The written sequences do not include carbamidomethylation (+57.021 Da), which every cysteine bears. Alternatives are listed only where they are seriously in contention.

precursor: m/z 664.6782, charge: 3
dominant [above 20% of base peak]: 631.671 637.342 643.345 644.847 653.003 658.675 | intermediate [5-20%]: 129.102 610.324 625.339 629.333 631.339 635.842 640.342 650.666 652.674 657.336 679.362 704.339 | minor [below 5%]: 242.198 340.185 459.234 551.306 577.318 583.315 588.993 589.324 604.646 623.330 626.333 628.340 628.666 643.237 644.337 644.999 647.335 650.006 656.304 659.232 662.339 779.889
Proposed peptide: IRM[+15.9949]TADGRLPADQRRGY (fairly confident, 90%)
Chemical formula: C82H138N30O26S
Mass error: +0.4 ppm
Share of listed intensity explained: 57%
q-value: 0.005
Protein's organism: Homo sapiens
Residues whose order the peaks leave open: I1-D6, G7-R8, L9-D12, R14-Y17
Ions assigned: y4+ (551.306), y5+ +Q (679.362), y5++ (340.185), y11++ (644.847), b6+ (704.339), b8++ +GR (459.234), b12++ (657.336), y5-NH3+ (662.339), y11-H2O++ (635.842), y14-NH3++ (779.889), b6-CH4SO+ (640.342), a2+ (242.198), parent-CH4SO+++ (643.345), parent-H2O+++ (658.675)

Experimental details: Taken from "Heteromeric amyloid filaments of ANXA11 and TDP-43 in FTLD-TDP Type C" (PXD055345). The origin of the sample is Homo sapiens. Sample conditions: material: prefrontal cortex, sarkosyl-insoluble filament extract; clinical group: FTLD-TDP type C; extract: sarkosyl-insoluble, chymotrypsin digest; fraction: 4. The proteins had been digested by chymotrypsin. Instrument used: Q Exactive Plus. Fragmentation used: HCD.